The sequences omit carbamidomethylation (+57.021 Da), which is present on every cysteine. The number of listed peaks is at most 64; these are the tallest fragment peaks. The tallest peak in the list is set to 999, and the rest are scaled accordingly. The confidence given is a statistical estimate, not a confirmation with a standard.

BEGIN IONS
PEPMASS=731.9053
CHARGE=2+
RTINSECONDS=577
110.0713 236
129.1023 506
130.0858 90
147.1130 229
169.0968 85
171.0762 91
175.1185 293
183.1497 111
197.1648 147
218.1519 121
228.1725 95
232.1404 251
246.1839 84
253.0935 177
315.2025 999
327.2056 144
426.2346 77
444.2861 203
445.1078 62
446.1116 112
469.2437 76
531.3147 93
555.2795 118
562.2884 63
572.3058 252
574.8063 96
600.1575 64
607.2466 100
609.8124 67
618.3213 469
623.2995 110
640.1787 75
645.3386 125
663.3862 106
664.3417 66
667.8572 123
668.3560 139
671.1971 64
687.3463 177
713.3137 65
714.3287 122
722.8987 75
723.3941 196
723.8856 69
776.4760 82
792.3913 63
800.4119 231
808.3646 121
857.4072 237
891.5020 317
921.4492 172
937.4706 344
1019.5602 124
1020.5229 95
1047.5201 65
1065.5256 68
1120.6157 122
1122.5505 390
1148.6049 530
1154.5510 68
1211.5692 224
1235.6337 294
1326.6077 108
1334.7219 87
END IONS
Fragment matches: y1 at 147.1130; y2 at 218.1519; y3 at 315.2025; y5 at 572.3058; y7 at 800.4119; y8 at 937.4706; y8++ at 469.2437; y9 at 1065.5256; y10 at 1122.5505; y11 at 1235.6337; y11++ at 618.3213; y12 at 1334.7219; y12++ at 667.8572; b2 at 228.1725; b6 at 663.3862; b7 at 776.4760; b8 at 891.5020; b9 at 1019.5602; b10 at 1148.6049; b10++ at 574.8063; y1-H2O at 129.1023; y1-NH3 at 130.0858; y4-H2O at 426.2346; y5-NH3 at 555.2795; y9-H2O at 1047.5201; y11-NH3++ at 609.8124; a10 at 1120.6157; precursor-H2O++ at 722.8987; precursor-NH3++ at 723.3941; PA internal at 169.0968; imm H at 110.0713; y12++ M+1 at 668.3560
Best candidate: KVLGQHLDQEPAK (0.99)
Formula: C64H107N19O20; Calculated mass: 1461.7940 Da; Intensity explained: 63%; Bond coverage: 12 of 12; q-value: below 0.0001; Source protein: Involucrin (IVL, A0ABI0P6Q9); Protein positions: 350-362; Protein's organism: Bos taurus; Observed mass: 1461.796 Da; Stretches of unproven order: none

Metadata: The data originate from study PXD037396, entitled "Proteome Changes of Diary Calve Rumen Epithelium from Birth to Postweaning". Sampled organism(s): Bos taurus. Sample details: strain: Holstein; material: rumen epithelium. Digestion: trypsin. Instrument and fragmentation method: Q Exactive HF, HCD.